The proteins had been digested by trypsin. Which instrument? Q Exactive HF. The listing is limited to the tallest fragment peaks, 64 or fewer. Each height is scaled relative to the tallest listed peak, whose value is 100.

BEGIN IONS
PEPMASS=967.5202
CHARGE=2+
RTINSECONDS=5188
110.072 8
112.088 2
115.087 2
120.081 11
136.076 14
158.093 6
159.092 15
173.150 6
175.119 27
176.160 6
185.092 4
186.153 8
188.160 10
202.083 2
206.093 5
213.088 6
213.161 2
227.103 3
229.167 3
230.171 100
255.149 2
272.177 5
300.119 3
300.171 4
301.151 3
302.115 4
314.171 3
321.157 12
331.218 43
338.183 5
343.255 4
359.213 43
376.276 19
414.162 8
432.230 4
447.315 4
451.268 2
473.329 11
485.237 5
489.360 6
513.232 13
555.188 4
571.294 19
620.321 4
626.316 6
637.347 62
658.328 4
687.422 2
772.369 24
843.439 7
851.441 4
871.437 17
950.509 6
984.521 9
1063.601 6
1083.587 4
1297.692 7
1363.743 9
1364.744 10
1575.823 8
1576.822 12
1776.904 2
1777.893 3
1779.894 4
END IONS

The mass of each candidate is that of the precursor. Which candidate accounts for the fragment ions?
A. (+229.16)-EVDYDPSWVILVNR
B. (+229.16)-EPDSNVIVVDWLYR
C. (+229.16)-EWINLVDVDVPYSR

B, i.e. (+229.16)-EPDSNVIVVDWLYR. How many b and y ions does each candidate match? 3 for A, 17 for B and 3 for C.

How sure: 99%
Peak assignments: 175.119 y_1, 338.183 y_2, 451.268 y_3, 637.347 y_4, 851.441 y_6, 950.509 y_7, 1063.601 y_8, 1363.743 y_11, 1575.823 y_13, 359.213 b_1, 571.294 b_3, 658.328 b_4, 772.369 b_5, 871.437 b_6, 984.521 b_7, 1083.587 b_8, 1297.692 b_10, 158.093 y_1-NH3, 321.157 y_2-NH3, 620.321 y_4-NH3, 331.218 a_1, 843.439 a_6, 185.092 internal-PD-CO, 202.083 internal-SN, 213.088 internal-PD, 213.161 internal-VI, 272.177 internal-WL-CO, 300.119 internal-PDS, 300.171 internal-WL, 301.151 internal-SNV, 302.115 internal-DW, 314.171 internal-VVD, 414.162 internal-PDSN, 513.232 internal-PDSNV, 626.316 internal-PDSNVI, 112.088 Imm-R-NH3, 136.076 Imm-Y, 159.092 Imm-W, 230.171 cleaved tag, 1364.744 y_11 M+1, 1576.822 y_13 M+1